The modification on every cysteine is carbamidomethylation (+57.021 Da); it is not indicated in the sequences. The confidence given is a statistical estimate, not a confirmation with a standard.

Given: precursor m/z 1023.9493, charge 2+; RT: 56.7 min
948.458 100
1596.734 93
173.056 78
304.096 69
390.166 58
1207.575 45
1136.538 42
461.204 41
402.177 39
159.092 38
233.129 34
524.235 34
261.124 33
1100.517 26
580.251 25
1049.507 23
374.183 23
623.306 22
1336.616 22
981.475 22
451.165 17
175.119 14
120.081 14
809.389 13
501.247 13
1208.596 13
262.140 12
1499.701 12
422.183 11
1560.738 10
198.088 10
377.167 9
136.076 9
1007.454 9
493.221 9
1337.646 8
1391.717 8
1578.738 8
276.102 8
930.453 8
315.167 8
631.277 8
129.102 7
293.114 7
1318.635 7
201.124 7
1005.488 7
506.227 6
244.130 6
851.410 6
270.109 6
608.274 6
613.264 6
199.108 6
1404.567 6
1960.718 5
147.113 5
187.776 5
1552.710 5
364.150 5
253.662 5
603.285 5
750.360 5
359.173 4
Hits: {"(carb)-EMFPYEASTPTGISASCR": "almost certain, 99%"}
Molecular formula: C86H131N23O31S2
Theoretical neutral mass: 2045.8823 Da
Error: +0.9 ppm
Matched intensity: 65%
From protein: Lamina-associated polypeptide 2, isoforms beta/gamma (TMPO, P42167)
Taxon: Homo sapiens
Order not shown by the fragments: P4-Y5, G12-I13, S16-C17
Peak labels: y1 (175.119), y3 (422.183), y4 (493.221), y5 (580.251), y7 (750.360), y8 (851.410), y9 (948.458), y10 (1049.507), y11 (1136.538), y12 (1207.575), y13 (1336.616), y15 (1596.734), b1 (173.056), b2 (304.096), b3 (451.165), y9-H2O (930.453), y15-H2O (1578.738), a2 (276.102), internal-TP (199.108), internal-IS (201.124), internal-PY-CO (233.129), internal-PY (261.124), internal-YE (293.114), internal-YEA (364.150), internal-PYE (390.166), internal-PYEA (461.204), immonium F (120.081), immonium Y (136.076)

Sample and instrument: The sample was taken from Homo sapiens. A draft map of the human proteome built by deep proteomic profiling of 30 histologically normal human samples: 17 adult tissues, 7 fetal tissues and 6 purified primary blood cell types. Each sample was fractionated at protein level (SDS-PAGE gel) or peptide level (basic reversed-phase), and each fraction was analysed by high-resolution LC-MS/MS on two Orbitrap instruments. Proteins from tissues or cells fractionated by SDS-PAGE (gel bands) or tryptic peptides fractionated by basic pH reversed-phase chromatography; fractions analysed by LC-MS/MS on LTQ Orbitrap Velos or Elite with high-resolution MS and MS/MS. Conditions of this sample: clinical group: histologically normal; time: adult; material: monocytes; extract: basic reversed-phase peptide fractionation; method: basic reversed-phase fractionation, LTQ Orbitrap Elite; fraction: 07. Proteolytic enzyme: trypsin. Fragmentation type: HCD.